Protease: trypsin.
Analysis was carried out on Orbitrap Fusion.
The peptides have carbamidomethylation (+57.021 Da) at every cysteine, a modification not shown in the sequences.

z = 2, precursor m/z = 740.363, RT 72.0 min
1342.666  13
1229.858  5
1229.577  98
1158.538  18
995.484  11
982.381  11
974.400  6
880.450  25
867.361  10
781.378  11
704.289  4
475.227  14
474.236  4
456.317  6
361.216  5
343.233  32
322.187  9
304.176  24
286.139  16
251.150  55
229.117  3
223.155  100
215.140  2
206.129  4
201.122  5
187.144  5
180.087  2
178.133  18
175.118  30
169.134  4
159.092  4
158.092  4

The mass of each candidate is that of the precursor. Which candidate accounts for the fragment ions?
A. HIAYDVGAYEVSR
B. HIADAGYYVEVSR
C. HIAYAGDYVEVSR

Best fit: A

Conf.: 99%
Peak labels:
223.155: a2
1229.577: y11
251.150: b2
175.118: y1
880.450: y8
304.176: b3-18
1158.538: y10
1342.666: y12
781.378: y7
995.484: y9
322.187: b3
201.122: int(EV-28)
361.216: y3
158.092: y1-17
229.117: int(EV)